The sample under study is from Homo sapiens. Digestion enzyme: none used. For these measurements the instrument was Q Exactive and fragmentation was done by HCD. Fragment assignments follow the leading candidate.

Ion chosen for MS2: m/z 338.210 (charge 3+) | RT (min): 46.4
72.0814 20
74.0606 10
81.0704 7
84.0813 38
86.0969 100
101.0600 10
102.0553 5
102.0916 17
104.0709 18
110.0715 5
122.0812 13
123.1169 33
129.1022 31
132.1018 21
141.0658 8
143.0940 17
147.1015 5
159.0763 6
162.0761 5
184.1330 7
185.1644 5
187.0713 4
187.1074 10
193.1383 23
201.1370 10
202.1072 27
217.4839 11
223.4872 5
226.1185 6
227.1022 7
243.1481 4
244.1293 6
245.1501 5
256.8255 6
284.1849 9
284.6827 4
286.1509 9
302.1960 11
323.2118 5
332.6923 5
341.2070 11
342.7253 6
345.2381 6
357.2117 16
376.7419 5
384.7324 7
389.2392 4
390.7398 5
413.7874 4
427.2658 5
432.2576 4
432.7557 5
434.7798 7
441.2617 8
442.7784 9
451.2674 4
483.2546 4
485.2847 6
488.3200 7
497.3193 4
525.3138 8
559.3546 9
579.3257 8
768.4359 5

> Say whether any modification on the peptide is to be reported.
No, nothing to report.

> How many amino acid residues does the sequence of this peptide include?
Number of residues: 9.

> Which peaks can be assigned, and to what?
72.0814 [immonium V], 74.0606 [immonium T], 84.0813 [immonium K-17], 86.0969 [immonium L/I], 132.1018 [y1], 226.1185 [b2-18], 227.1022 [b2-17], 244.1293 [b2], 332.6923 [b6-17^2], 341.2070 [b6^2], 357.2117 [b3], 376.7419 [y7-17^2], 390.7398 [b7^2], 432.2576 [b8-18^2], 432.7557 [b8-17^2], 441.2617 [b8^2], 488.3200 [y4], 525.3138 [internal-PARVT], 559.3546 [y5]

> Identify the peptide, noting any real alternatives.
KDIPARVTL [very high]